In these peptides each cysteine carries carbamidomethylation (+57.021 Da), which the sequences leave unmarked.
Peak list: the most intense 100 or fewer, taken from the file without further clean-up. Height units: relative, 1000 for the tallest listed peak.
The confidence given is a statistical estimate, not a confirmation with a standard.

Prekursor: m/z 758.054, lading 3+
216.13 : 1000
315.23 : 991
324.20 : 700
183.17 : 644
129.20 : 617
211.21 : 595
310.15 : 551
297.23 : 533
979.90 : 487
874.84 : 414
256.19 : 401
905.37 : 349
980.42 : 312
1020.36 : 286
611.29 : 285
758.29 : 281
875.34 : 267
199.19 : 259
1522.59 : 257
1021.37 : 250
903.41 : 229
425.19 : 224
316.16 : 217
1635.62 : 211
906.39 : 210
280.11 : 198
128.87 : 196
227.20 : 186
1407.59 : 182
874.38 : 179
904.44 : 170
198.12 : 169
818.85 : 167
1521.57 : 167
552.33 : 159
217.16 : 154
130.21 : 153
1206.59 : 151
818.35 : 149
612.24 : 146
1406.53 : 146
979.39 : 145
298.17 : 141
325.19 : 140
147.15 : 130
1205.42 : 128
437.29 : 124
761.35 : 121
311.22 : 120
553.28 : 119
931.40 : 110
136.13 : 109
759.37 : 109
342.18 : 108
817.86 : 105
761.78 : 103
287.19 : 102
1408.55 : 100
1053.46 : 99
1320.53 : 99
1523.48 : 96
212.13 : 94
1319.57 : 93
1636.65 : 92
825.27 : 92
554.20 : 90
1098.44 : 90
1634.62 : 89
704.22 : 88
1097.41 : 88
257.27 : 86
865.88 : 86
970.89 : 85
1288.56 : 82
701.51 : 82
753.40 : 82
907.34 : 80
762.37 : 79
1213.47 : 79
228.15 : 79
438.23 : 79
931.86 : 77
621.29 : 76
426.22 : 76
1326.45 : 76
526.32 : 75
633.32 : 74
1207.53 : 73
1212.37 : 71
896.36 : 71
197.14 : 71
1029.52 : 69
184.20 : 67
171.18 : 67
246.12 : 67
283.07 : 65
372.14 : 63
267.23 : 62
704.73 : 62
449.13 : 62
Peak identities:
mz,ion
129.20,y1-H2O
136.13,Y immonium
147.15,y1
198.12,b2-H2O
216.13,b2
287.19,a3
297.23,b3-H2O
310.15,y2
315.23,b3
425.19,y3
426.22,y3 M+1
554.20,y4
611.29,y5
612.24,y5 M+1
761.35,y13²⁺
818.35,y14²⁺
874.84,y15²⁺
905.37,y7
906.39,y7 M+1
931.40,y16²⁺
979.90,y17²⁺
1020.36,y8
1205.42,y10
1319.57,y11
1406.53,y12
1521.57,y13
1634.62,y14
Shortlist: {"SKVPILLDSNGKDFFGEDYK": "almost certain, 99%"}
Modifications: none; Molecular formula: C104H158N24O33; Monoisotopic mass: 2271.1423 Da; Matched intensity: 42%; Cleavages seen: 16 of 19; Organism: Trichodesmium erythraeum

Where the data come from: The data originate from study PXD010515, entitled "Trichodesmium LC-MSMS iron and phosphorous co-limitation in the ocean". Sample species: Trichodesmium erythraeum IMS101. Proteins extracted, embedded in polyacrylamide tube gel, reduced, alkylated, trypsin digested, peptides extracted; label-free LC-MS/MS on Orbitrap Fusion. The peptides come from proteins digested with trypsin. MS/MS acquired on Orbitrap Fusion. Low-resolution MS/MS; allow 0.5 m/z on fragment masses.